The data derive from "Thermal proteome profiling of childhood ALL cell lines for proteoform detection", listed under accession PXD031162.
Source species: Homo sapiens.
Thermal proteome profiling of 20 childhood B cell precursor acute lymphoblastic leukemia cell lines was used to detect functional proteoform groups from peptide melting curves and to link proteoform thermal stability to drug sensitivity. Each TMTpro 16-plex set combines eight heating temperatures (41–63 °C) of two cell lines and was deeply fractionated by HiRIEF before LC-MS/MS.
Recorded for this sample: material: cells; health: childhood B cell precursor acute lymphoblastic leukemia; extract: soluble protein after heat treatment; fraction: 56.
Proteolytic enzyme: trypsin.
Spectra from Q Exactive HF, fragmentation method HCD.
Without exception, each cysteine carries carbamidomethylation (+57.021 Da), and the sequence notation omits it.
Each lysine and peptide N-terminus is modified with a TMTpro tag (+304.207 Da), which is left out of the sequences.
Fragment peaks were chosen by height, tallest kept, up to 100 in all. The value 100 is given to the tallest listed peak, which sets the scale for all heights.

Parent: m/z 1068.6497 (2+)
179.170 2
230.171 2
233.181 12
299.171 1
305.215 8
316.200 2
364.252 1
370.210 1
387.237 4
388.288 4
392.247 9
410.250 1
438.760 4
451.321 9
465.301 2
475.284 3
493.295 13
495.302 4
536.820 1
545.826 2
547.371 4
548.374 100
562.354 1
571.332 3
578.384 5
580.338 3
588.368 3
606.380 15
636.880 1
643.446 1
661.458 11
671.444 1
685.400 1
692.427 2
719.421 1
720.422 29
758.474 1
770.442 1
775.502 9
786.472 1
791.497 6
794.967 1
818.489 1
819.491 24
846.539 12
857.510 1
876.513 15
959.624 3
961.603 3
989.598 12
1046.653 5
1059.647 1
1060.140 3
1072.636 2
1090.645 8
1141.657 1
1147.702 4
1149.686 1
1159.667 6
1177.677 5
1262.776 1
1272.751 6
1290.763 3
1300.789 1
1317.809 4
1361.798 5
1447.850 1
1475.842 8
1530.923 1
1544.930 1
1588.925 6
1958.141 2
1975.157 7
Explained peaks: 451.32 = y1, 548.37 = y2, 661.46 = y3, 775.50 = y4, 846.54 = y5, 959.62 = y6, 1046.65 = y7, 1147.70 = y8, 1317.81 = y10, 1530.92 = y12, 392.25 = b1, 493.30 = b2, 606.38 = b3, 720.42 = b4, 819.49 = b5, 876.51 = b6, 989.60 = b7, 1090.65 = b8, 1177.68 = b9, 1290.76 = b10, 1361.80 = b11, 1475.84 = b12, 1588.93 = b13, 643.45 = y3-H2O, 758.47 = y4-NH3, 1300.79 = y10-NH3, 475.28 = b2-H2O, 588.37 = b3-H2O, 1072.64 = b8-H2O, 1159.67 = b9-H2O, 1272.75 = b10-H2O, 364.25 = a1, 465.30 = a2, 578.38 = a3, 692.43 = a4, 791.50 = a5, 961.60 = a7, 1149.69 = a9, 1447.85 = a12, 1059.65 = prec-H2O++, 1060.14 = prec-NH3++, 299.17 = internal IAN, 305.22 = cleaved tag
Possible identities: {"STINVGLTSIANLPK": "secure, 99%"}
Modified residues: only the fixed ones
Chemical formula: C83[13C]14H168N20[15N]4O28
Calculated mass: 2135.2811 Da
Error: +1.8 ppm
Bonds covered: 14 of 14
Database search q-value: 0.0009
From protein: Acidic leucine-rich nuclear phosphoprotein 32 family member A (ANP32A, P39687)
Protein positions: 48-62
Protein's organism: Homo sapiens
Cleavage: one end was not made by the enzyme
Order taken from the database: none